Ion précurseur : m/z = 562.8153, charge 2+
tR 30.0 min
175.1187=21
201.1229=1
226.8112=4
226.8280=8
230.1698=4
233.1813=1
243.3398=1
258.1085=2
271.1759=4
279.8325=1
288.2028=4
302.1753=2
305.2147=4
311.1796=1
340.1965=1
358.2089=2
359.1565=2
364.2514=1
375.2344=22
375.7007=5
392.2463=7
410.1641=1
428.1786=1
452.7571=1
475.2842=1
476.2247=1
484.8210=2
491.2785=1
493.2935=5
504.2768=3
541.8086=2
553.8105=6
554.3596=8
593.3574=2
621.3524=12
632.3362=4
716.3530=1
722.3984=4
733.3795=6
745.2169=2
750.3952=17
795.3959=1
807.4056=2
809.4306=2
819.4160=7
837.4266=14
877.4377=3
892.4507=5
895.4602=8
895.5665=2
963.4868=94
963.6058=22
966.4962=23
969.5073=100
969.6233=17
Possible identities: {"[TMTpro]-STQESLR": "99%"}
Molecular formula: C40[13C]7H82N12[15N]2O17 | Monoisotopic mass: 1123.6158 Da | Error: +0.2 ppm | Share of listed intensity explained: 32% | Bond coverage: 6 of 6 | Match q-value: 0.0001 | Protein match: Glutamate--tRNA ligase (gltX, Q6MKR6) | Residues: 55-61 | Species: Bdellovibrio bacteriovorus | Precursor neutral mass: 1123.616 Da | Residues the ladder does not order: none
Labelled peaks: 175.1187 y1, 271.1759 y2-NH3, 288.2028 y2, 305.2147 intact tag, 358.2089 y3-NH3, 359.1565 internal TQE, 364.2514 a1, 375.2344 y3, 392.2463 b1, 475.2842 b2-H2O, 493.2935 b2, 504.2768 y4, 553.8105 precursor-H2O++, 593.3574 a3, 621.3524 b3, 632.3362 y5, 716.3530 y6-NH3, 722.3984 a4, 733.3795 y6, 750.3952 b4, 809.4306 a5, 819.4160 b5-H2O, 837.4266 b5

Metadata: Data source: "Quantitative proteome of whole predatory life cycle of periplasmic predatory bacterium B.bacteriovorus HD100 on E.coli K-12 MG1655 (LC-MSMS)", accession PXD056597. Organism of origin: Bdellovibrio bacteriovorus HD100. The sample: strain: HD100 and K-12 MG1655; material: cell pellet; genotype: wild type; medium: Ca/HEPES buffer. Proteolysis: trypsin. MS instrument: Orbitrap Fusion Lumos.